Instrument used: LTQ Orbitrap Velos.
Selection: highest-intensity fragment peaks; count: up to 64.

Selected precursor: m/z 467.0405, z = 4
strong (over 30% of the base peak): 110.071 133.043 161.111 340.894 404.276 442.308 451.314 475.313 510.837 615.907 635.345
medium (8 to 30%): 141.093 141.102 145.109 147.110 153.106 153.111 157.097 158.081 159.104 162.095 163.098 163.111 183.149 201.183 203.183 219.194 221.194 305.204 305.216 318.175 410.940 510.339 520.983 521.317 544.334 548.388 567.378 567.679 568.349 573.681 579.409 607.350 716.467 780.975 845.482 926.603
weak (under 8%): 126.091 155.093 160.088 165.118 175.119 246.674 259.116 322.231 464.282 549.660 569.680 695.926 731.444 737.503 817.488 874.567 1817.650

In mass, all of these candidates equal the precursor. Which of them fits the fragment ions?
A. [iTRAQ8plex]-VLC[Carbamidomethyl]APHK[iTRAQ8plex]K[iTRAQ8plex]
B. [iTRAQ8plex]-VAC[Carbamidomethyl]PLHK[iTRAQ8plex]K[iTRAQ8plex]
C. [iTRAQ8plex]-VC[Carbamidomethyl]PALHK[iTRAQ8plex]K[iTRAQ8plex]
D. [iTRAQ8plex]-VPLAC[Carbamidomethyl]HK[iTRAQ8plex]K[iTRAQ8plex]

Option B: [iTRAQ8plex]-VAC[Carbamidomethyl]PLHK[iTRAQ8plex]K[iTRAQ8plex]. How many b and y ions does each candidate match? 7 for A, 14 for B, 8 for C and 7 for D.

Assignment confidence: 0.99
Annotation:
510.837: y(3)++
635.345: b(3)+
475.313: b(2)+
133.043: imm C(cam)
110.071: imm H
404.276: b(1)+
615.907: y(5)++
442.308: y(2)++
340.894: y(3)+++
451.314: y(1)+
845.482: b(5)+
410.940: y(5)+++
567.378: y(4)++
607.350: a(3)+
731.444: y(7)++
817.488: a(5)+
464.282: y(6)+++
695.926: y(6)++